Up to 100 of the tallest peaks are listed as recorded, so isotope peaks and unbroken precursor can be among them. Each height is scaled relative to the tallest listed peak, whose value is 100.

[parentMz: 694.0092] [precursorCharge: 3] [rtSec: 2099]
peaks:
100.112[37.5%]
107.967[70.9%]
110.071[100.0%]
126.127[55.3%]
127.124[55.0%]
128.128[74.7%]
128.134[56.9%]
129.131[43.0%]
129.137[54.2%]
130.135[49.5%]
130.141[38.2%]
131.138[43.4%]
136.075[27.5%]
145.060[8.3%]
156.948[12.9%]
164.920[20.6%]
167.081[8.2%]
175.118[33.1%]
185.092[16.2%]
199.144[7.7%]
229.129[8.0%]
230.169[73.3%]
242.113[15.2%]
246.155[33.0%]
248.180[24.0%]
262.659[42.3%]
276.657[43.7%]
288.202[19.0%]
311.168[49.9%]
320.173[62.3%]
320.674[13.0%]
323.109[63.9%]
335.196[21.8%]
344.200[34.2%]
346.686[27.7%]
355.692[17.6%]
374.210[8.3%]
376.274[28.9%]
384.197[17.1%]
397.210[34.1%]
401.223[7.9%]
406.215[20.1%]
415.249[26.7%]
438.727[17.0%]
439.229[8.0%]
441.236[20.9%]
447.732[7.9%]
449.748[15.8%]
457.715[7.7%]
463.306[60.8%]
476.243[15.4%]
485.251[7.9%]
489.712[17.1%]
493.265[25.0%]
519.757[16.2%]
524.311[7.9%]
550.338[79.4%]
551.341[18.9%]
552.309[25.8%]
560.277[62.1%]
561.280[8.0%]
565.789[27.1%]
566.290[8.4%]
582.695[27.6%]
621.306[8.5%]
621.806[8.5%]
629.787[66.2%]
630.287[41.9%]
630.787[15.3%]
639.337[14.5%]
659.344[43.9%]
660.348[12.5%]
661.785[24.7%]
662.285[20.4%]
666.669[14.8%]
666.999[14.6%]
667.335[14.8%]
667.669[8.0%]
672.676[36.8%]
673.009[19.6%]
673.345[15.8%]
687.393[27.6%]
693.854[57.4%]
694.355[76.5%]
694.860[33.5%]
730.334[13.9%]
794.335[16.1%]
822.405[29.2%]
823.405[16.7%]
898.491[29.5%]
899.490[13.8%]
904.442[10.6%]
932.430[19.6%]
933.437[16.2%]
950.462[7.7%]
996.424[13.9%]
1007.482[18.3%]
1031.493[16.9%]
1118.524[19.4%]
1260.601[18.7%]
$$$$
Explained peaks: 110.071 is immonium H; 126.127 is tag reporter; 127.124 is tag reporter; 128.128 is tag reporter; 128.134 is tag reporter; 129.131 is tag reporter; 129.137 is tag reporter; 130.135 is tag reporter; 130.141 is tag reporter; 131.138 is tag reporter; 230.169 is cleaved tag; 335.196 is y4-H2O++; 344.200 is y4++; 376.274 is y1; 401.223 is y5++; 441.236 is y6-NH3++; 449.748 is y6++; 463.306 is y2; 493.265 is y7++; 550.338 is y3; 551.341 is y3 13C; 672.676 is precursor-CH4SO+++; 673.009 is precursor-CH4SO+++ 13C; 673.345 is precursor-CH4SO+++ 13C2; 687.393 is y4; 730.334 is b4-CH4SO; 794.335 is b4; 898.491 is y6; 899.490 is y6 13C; 932.430 is b6-CH4SO; 933.437 is b6-CH4SO 13C; 996.424 is b6; 1031.493 is b7-CH4SO; 1118.524 is b8-CH4SO
Interpretation: [+229.1629]-M[+15.9949]C[+57.0215]QETTVSPNHSSK[+229.1629]
Confidence: almost certain, 99%
Lower-ranked matches: nothing close
Modifications: a TMT 6/10/11-plex tag on the N-terminus, oxidation on M1, carbamidomethylation on C2 and a TMT 6/10/11-plex tag on K14
Calculated mass: 2079.0131 Da
Precursor mass error: -3.5 ppm
Share of listed intensity explained: 43%
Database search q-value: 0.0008
Protein match: Hemogen (Hemgn, Q9ERZ0)
Position in protein: 216-229
Organism: Mus musculus
Neutral mass: 2079.006 Da
Residues whose order the peaks leave open: M1-E4

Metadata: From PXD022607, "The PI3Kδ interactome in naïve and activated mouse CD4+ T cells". The origin of the sample is Mus musculus. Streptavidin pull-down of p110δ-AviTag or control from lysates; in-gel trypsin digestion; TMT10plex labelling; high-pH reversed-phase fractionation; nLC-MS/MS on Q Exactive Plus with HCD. Recorded for this sample: material: CD4+ T cell blasts; extract: streptavidin affinity purification; mixed: p110δ-AviTag vs control pull-down, unstimulated vs TCR-stimulated. Protein digestion was performed with trypsin. How were the spectra acquired? On Q Exactive Plus, using HCD.